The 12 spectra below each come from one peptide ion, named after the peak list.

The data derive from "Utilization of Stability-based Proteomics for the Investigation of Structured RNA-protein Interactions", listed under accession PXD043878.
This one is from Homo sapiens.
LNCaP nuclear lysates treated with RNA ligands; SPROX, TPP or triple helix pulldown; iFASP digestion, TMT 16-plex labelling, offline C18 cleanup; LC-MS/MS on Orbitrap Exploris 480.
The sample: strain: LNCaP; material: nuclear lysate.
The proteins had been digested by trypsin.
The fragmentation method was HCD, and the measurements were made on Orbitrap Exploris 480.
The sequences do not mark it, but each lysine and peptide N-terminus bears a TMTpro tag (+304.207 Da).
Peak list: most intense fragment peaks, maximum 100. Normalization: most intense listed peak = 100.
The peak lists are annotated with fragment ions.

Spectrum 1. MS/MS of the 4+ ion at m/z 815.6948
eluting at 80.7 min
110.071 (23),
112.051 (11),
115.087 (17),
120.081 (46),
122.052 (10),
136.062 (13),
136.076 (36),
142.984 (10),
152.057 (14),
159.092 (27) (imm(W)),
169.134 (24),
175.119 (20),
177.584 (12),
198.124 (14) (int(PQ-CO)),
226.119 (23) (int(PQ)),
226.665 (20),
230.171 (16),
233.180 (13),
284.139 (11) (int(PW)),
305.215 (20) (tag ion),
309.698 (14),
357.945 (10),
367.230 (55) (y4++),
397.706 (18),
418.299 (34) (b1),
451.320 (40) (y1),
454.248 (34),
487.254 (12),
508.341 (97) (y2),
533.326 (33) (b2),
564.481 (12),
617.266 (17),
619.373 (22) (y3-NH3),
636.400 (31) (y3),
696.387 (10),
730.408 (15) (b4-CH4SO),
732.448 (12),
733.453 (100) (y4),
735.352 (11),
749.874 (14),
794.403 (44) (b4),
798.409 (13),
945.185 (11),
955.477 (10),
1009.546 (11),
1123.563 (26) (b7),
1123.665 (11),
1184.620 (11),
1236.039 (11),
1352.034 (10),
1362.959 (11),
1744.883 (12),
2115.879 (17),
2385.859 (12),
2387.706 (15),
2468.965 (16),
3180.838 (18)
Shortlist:
* IDM(+15.99)NLTDLLGELQRDPWPVPQGK (confidence 0.90)
Mods: oxidation on M3; Bonds covered: 8 of 22; Species: Homo sapiens; Precursor neutral mass: 3258.750 Da

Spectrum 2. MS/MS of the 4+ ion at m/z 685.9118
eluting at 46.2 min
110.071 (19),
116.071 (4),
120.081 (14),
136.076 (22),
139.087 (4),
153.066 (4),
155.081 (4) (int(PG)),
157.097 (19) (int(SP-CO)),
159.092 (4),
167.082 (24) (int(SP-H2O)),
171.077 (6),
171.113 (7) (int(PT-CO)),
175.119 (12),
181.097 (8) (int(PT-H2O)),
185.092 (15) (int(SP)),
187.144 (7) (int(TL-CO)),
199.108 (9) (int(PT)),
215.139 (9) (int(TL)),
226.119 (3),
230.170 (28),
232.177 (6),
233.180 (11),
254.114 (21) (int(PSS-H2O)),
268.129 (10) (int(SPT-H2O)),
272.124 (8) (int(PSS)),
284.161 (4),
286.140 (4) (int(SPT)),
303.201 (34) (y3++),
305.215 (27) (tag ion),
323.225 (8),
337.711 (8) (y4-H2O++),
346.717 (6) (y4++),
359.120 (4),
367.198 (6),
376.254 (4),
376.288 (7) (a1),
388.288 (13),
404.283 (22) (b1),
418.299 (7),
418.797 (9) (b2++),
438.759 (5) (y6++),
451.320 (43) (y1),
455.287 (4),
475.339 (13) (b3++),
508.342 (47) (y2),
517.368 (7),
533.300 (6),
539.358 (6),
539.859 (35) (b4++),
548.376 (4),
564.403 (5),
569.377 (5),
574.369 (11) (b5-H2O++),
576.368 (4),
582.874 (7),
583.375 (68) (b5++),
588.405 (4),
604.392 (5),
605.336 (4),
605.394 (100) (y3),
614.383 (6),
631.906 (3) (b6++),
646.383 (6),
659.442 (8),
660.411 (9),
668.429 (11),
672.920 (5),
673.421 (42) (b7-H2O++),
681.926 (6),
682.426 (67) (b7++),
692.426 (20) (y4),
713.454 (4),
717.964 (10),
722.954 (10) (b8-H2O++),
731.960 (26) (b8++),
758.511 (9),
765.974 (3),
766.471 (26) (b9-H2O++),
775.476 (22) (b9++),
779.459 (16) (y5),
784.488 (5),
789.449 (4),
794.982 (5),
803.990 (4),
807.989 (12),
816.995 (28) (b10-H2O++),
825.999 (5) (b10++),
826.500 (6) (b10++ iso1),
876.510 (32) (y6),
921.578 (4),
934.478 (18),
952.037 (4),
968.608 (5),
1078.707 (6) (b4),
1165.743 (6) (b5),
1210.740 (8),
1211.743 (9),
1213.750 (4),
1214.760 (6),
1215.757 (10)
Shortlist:
* VKLESPTVSTLTPSSPGK (confidence 0.99)
Mods: only the fixed ones; Bonds covered: 16 of 17; Species: Homo sapiens; Precursor neutral mass: 2739.618 Da

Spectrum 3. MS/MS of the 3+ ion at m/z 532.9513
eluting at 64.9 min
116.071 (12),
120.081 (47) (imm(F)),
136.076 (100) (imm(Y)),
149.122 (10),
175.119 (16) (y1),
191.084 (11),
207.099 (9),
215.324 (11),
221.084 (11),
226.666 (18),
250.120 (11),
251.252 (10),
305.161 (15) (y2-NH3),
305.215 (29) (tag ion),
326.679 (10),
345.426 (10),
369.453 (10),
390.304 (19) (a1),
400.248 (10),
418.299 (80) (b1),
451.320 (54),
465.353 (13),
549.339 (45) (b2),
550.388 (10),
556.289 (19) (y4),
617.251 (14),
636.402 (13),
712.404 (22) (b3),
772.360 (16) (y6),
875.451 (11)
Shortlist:
* IMYLSEAYFR (confidence 0.99)
Mods: only the fixed ones; Bonds covered: 6 of 9; Species: Homo sapiens; Precursor neutral mass: 1595.832 Da

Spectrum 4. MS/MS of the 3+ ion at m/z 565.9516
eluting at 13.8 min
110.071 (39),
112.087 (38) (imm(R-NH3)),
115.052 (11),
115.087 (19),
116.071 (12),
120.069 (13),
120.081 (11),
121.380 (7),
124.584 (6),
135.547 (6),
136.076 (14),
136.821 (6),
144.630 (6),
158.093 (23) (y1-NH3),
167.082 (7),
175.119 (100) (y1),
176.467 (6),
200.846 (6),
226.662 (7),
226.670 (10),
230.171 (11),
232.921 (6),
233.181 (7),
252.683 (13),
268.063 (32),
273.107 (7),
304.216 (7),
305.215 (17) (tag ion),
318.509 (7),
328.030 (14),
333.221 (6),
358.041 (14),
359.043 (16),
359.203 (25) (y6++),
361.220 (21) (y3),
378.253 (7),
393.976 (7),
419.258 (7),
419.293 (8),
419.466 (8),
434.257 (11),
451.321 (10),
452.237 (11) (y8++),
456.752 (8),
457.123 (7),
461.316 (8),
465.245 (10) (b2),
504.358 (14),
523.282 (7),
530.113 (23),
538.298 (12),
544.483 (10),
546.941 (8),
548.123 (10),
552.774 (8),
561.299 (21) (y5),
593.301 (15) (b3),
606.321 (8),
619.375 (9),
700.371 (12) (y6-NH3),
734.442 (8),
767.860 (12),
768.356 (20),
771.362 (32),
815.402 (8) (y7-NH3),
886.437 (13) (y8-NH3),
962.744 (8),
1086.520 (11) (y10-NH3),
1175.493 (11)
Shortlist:
* GCQAEADRAEVSR (confidence 0.99)
Mods: only the fixed ones; Bonds covered: 7 of 12; Species: Homo sapiens; Precursor neutral mass: 1694.833 Da

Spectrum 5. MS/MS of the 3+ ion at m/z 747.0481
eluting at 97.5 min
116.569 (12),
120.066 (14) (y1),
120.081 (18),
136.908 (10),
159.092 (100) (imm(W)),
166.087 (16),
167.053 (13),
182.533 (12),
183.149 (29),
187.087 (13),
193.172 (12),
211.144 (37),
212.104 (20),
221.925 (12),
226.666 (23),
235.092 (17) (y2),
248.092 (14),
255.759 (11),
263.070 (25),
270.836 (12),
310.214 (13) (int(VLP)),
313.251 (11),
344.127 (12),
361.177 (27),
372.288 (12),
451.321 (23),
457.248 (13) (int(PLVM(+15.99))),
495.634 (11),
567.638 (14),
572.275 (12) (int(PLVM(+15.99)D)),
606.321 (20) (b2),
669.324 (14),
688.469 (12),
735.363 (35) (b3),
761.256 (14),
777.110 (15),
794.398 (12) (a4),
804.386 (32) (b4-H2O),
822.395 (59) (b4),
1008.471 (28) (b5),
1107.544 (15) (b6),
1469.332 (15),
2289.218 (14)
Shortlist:
* WDESWVQTVLPLVM(+15.99)DT (confidence 0.90)
Mods: oxidation on M14; Bonds covered: 7 of 15; Species: Homo sapiens; Precursor neutral mass: 2238.122 Da

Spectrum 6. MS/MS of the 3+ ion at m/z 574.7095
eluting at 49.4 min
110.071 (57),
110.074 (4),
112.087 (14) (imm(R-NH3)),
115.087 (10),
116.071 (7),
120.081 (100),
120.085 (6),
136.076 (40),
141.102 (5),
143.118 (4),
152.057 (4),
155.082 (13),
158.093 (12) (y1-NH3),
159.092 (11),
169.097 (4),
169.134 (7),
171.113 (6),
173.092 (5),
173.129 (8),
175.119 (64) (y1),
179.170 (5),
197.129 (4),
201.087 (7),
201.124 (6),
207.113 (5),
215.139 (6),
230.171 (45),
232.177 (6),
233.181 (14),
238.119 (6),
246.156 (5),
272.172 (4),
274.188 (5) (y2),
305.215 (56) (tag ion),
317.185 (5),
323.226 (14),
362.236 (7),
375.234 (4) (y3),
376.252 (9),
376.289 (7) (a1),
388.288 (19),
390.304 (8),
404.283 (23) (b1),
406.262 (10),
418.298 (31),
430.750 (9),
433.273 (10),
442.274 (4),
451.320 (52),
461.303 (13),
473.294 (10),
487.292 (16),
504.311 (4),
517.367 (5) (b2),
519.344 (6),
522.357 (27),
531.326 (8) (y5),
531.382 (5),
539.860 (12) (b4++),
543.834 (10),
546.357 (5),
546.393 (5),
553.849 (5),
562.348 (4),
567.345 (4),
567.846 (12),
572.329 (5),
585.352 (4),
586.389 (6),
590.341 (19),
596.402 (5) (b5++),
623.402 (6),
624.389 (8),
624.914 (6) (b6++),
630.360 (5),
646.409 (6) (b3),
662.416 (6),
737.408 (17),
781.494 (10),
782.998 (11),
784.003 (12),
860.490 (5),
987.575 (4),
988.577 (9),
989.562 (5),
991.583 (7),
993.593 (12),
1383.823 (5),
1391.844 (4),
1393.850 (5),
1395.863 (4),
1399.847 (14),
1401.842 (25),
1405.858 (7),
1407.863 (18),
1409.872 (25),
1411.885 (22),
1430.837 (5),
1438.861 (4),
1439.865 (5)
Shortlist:
* VLEKLGVTVR (confidence 0.90)
Mods: only the fixed ones; Bonds covered: 9 of 9; Species: Homo sapiens; Precursor neutral mass: 1721.107 Da

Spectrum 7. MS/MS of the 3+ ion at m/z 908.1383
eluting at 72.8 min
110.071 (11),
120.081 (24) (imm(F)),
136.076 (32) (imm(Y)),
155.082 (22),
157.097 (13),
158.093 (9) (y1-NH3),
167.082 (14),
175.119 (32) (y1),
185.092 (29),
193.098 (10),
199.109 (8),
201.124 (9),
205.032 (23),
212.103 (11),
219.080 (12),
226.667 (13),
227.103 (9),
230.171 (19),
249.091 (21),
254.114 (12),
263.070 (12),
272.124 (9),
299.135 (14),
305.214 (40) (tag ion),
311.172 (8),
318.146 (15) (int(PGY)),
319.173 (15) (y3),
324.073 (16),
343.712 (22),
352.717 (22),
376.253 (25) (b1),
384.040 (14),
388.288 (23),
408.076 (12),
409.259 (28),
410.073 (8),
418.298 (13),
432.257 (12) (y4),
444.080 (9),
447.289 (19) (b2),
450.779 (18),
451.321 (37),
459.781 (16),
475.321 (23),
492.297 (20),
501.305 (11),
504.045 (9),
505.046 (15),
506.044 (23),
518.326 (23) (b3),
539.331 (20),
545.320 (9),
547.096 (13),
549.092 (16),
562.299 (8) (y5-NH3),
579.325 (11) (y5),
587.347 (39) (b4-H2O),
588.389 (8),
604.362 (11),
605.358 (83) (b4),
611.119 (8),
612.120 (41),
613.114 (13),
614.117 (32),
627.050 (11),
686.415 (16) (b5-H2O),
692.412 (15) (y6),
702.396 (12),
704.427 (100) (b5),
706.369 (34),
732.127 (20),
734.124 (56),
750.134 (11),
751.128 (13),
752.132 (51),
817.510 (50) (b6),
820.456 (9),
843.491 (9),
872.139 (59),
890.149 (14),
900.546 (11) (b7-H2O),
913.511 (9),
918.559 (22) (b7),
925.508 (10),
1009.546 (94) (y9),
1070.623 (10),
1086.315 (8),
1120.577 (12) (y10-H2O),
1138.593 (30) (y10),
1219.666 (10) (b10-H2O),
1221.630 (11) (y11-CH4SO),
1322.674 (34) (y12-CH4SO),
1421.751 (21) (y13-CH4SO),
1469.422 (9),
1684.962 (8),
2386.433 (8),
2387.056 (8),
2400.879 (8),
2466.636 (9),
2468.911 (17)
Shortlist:
* AAASVLTTSMVTM(+15.99)EPGYLFLGSR (confidence 0.90)
* AAASVLTTSM(+15.99)VTMEPGYLFLGSR (confidence 0.05)
These differ only in where the modification sits.
Mods: oxidation on M13; Bonds covered: 14 of 22; Species: Homo sapiens; Precursor neutral mass: 2721.393 Da

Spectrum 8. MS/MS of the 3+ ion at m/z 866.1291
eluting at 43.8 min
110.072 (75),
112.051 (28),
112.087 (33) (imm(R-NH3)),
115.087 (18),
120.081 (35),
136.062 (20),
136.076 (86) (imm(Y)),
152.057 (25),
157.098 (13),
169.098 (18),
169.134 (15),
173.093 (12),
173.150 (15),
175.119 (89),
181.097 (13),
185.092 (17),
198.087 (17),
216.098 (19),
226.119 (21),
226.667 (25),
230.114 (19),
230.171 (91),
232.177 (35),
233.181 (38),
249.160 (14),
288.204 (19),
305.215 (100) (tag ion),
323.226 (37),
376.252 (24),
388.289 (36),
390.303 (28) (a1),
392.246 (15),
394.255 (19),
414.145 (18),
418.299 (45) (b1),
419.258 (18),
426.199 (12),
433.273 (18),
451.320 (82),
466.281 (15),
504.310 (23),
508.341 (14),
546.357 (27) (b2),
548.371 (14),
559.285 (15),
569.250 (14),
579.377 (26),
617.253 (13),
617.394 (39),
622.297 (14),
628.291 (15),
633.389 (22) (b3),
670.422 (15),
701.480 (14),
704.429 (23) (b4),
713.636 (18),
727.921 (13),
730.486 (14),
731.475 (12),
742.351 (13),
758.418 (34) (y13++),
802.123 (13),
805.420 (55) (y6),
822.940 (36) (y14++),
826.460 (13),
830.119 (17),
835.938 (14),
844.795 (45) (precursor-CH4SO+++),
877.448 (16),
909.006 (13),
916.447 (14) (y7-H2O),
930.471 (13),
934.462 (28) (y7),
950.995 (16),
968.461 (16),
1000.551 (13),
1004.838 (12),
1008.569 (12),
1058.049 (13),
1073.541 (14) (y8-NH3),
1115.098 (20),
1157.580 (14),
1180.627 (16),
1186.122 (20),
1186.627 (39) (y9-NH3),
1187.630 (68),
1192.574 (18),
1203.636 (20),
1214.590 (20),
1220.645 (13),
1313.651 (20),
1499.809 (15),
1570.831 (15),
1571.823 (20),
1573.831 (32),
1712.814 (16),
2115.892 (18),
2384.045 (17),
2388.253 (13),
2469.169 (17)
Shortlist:
* LQSAM(+15.99)TEGGVVLREPQRIYE (confidence 0.90)
Mods: oxidation on M5; Bonds covered: 8 of 19; Species: Homo sapiens; Precursor neutral mass: 2595.365 Da

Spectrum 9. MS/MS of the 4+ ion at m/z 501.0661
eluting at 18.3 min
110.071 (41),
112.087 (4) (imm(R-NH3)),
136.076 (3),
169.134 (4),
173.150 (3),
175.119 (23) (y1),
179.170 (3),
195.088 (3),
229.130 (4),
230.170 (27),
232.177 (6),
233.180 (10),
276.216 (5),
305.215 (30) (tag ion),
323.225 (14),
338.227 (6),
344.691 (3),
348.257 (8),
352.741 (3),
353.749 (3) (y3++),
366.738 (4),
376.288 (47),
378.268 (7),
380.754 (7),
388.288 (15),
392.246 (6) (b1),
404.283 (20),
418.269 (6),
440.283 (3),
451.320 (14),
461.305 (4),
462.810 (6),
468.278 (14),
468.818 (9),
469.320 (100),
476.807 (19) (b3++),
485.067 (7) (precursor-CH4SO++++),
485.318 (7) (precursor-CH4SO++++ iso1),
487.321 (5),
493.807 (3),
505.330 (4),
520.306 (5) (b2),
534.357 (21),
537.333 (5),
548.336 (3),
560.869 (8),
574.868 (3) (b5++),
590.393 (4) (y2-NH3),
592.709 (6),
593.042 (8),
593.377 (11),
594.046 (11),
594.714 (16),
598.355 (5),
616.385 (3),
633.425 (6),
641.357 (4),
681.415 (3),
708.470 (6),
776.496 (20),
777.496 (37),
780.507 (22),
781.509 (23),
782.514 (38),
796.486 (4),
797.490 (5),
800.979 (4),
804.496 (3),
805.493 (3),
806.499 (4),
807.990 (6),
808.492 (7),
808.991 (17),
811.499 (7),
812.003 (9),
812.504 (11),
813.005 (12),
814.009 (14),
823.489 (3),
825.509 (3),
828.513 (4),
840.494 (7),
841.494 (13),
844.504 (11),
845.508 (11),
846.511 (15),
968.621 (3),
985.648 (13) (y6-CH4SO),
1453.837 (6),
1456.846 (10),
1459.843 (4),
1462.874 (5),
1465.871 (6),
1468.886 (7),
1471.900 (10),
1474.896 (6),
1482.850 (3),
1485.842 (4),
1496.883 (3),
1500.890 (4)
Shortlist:
* SQKPVM(+15.99)VKR (confidence 0.90)
Mods: oxidation on M6; Bonds covered: 6 of 8; Species: Homo sapiens; Precursor neutral mass: 2000.235 Da

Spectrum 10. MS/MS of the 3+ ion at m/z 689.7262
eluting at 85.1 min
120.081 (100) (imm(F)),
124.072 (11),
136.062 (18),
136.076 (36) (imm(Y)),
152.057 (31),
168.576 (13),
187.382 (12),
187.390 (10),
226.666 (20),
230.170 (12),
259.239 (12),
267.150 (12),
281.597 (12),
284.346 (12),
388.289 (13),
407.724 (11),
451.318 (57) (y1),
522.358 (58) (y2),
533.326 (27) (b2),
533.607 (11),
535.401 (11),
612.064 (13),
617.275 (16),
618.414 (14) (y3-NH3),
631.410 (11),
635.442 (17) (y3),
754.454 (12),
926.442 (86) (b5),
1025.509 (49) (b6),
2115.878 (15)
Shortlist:
* EVYDDVLFFLAK (confidence 0.99)
Mods: only the fixed ones; Bonds covered: 6 of 11; Species: Homo sapiens; Precursor neutral mass: 2066.157 Da

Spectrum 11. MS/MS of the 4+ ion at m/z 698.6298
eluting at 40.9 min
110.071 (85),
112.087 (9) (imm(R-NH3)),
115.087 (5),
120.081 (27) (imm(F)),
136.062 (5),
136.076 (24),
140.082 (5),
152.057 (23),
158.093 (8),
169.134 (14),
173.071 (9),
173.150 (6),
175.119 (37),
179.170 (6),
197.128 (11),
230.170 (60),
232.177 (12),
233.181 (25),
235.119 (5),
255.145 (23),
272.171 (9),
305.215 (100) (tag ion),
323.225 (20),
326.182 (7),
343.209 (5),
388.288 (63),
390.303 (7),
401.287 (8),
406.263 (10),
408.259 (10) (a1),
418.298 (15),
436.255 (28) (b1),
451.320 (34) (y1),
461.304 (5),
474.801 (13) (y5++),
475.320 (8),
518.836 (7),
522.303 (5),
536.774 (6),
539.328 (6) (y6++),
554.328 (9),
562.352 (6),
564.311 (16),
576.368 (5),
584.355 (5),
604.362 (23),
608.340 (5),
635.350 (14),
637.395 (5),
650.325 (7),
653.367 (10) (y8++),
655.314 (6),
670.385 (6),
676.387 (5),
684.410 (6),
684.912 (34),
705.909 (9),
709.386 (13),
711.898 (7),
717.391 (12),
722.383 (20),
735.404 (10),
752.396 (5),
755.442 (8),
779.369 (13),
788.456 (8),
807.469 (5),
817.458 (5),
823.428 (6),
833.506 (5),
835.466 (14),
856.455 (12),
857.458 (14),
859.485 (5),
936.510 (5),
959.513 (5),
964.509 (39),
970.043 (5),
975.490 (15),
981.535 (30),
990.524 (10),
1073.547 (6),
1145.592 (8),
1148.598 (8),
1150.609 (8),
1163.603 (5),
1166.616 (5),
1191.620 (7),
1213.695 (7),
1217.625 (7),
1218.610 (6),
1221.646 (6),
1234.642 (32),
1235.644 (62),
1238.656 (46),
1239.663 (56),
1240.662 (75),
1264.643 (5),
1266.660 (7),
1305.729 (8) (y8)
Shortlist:
* MVEM(+15.99)QKDPMEPPRFK (confidence 0.85)
Mods: oxidation on M4; Bonds covered: 5 of 14; Species: Homo sapiens; Precursor neutral mass: 2790.490 Da

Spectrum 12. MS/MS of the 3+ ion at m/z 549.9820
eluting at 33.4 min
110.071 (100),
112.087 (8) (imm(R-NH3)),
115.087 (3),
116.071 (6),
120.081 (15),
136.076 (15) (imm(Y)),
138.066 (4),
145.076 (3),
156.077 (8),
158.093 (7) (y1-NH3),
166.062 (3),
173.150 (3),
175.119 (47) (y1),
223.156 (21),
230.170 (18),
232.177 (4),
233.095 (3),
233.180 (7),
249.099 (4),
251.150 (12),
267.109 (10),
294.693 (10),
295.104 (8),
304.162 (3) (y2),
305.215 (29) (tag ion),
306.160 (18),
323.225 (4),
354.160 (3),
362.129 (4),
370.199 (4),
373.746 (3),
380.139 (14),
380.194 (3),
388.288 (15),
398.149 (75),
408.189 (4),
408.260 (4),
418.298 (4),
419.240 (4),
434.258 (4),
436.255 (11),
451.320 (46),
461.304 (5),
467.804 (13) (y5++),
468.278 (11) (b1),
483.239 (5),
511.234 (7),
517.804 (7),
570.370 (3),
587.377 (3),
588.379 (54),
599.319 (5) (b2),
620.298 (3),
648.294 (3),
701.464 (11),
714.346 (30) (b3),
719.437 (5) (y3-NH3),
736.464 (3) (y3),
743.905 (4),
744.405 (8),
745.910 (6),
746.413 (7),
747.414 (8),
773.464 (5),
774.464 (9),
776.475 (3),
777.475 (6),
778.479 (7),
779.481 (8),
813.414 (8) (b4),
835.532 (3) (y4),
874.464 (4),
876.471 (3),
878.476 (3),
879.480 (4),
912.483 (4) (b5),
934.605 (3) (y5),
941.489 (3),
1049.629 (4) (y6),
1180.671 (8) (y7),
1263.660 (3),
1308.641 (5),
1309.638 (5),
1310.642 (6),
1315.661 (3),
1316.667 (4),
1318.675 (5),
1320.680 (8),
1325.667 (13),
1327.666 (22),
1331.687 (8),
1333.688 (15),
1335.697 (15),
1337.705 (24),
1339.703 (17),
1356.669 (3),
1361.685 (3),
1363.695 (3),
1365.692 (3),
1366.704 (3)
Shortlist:
* YMDVVKER (confidence 0.99)
Mods: only the fixed ones; Bonds covered: 7 of 7; Species: Homo sapiens; Precursor neutral mass: 1646.924 Da